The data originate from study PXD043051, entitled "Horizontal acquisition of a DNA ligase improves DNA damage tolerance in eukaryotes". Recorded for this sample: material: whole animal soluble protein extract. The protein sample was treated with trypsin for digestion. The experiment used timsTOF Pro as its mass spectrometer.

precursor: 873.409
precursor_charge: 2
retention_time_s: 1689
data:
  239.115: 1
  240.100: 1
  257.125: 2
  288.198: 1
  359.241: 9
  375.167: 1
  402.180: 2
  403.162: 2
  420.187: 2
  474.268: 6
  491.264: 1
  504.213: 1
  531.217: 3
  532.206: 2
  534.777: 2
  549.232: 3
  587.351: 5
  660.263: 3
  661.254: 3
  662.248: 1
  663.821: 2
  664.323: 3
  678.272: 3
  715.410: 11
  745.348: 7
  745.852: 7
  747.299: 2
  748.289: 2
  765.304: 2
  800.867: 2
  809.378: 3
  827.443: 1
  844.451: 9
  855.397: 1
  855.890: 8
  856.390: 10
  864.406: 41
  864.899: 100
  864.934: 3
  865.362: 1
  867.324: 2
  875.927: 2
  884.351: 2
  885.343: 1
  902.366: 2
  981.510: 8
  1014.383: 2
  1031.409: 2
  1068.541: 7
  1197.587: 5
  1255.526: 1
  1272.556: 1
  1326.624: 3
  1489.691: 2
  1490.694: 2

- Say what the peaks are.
  239.12,b2-H2O
240.10,b2-NH3
257.13,b2
359.24,y3
402.18,b3-H2O
403.16,b3-NH3
420.19,b3
474.27,y4
491.26,y8 2+
531.22,b4-H2O
532.21,b4-NH3
534.78,y9 2+
549.23,b4
587.35,y5
660.26,b5-H2O
661.25,b5-NH3
663.82,y11 2+
664.32,y11 2+ M+1
678.27,b5
715.41,y6
745.35,y12 2+
745.85,y12 2+ M+1
747.30,b6-H2O
748.29,b6-NH3
765.30,b6
800.87,y13-NH3 2+
809.38,y13 2+
844.45,y7
864.41,precursor-H2O 2+
864.90,precursor-NH3 2+
884.35,b7-H2O
885.34,b7-NH3
902.37,b7
981.51,y8
1014.38,b8-NH3
1031.41,b8
1068.54,y9
1197.59,y10
1255.53,b10-NH3
1272.56,b10
1326.62,y11
1489.69,y12
1490.69,y12 M+1

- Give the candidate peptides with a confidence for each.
  QQYEESHEQIDALR
Match confidence: 99%
Close rivals: n/a